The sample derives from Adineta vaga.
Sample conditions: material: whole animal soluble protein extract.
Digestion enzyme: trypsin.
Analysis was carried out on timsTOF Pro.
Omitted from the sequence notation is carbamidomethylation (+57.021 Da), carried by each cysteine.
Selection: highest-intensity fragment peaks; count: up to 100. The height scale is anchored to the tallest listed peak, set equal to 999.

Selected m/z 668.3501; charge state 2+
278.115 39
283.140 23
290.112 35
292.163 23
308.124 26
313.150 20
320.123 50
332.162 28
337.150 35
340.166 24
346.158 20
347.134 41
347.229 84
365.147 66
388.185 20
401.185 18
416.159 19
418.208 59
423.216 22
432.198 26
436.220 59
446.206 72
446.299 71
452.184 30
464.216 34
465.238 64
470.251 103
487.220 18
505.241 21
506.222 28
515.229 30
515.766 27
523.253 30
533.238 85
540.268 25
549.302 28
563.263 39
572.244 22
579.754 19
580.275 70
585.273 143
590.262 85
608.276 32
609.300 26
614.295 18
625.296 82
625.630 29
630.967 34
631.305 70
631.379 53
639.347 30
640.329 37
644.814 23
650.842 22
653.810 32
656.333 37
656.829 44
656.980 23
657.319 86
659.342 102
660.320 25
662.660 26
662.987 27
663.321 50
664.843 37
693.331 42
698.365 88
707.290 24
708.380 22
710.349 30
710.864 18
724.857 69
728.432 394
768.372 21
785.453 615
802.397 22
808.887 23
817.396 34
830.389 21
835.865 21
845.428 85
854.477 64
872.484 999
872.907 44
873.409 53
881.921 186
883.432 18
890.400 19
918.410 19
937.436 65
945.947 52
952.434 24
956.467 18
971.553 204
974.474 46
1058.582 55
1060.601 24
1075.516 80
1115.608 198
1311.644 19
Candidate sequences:
1. GYGSVSGPGQVTVK	99%
PTMs: none
Molecular formula: C58H94N16O20
Calculated mass: 1334.6830 Da
Explained intensity: 54%
Backbone bonds with an ion: 9 of 13
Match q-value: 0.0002
Precursor neutral mass: 1334.686 Da
Explained peaks: [(347.229, "y3"), (446.299, "y4"), (631.379, "y6"), (728.432, "y7"), (785.453, "y8"), (872.484, "y9"), (971.553, "y10"), (1058.582, "y11"), (1115.608, "y12"), (278.115, "b3"), (365.147, "b4"), (464.216, "b5"), (890.400, "b10"), (854.477, "y9-H2O"), (549.302, "y12-H2O^2+"), (347.134, "b4-H2O"), (446.206, "b5-H2O"), (533.238, "b6-H2O"), (590.262, "b7-H2O"), (337.150, "a4"), (436.220, "a5"), (659.342, "precursor-H2O^2+"), (283.140, "internal PGQ"), (290.112, "internal YGS-H2O"), (308.124, "internal YGS")]